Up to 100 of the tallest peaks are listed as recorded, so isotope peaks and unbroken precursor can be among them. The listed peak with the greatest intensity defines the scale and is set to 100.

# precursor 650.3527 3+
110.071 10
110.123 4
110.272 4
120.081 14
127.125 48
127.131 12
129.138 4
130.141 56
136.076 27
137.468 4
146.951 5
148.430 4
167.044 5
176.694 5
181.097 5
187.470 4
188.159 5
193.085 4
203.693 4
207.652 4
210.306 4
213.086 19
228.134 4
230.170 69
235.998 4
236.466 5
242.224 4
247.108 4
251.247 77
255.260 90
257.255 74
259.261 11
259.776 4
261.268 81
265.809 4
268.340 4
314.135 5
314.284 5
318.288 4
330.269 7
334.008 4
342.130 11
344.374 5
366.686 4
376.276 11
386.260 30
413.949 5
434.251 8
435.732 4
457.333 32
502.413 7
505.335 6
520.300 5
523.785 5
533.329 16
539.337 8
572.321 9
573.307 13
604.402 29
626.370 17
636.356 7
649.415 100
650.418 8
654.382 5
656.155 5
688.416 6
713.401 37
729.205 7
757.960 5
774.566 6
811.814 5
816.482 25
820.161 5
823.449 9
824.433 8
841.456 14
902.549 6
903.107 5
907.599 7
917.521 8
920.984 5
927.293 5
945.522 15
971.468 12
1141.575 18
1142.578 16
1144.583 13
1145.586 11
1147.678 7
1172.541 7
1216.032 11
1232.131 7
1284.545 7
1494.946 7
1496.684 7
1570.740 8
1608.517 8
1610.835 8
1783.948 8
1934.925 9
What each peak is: 120.081 immonium F, 127.125 tag reporter, 127.131 tag reporter, 129.138 tag reporter, 130.141 tag reporter, 136.076 immonium Y, 230.170 cleaved tag, 457.333 b(2), 539.337 y(2), 604.402 b(3), 626.370 y(3), 713.401 y(4), 816.482 b(5), 823.449 y(5)-H2O, 824.433 y(5)-NH3, 841.456 y(5), 917.521 a(6), 945.522 b(6)
Interpretation: VK[TMT6plex]FPDEYQSSK[TMT6plex]Y
Certainty: confident, 99%
Mods: a TMT 6/10/11-plex tag on K2 and a TMT 6/10/11-plex tag on K11
Monoisotopic mass: 1948.0348 Da
Backbone bonds with an ion: 8 of 11
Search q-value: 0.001
Protein: Signal peptidase complex subunit 3 (MGAL_10B076934, A0A8B6FDM2)
Residues: 168-179
Precursor neutral mass: 1948.036 Da

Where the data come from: The sample was sourced from Mytilus galloprovincialis. Sample conditions: run type: fraction series; material: gills; mixed conditions: control, solvent control (acetone) and TDCPP 10 µg/L at 7 and 28 days; extract: high pH reversed-phase peptide fraction; fraction: fraction 4. Enzyme used for proteolysis: trypsin. The mass spectrometer was LTQ Orbitrap Elite.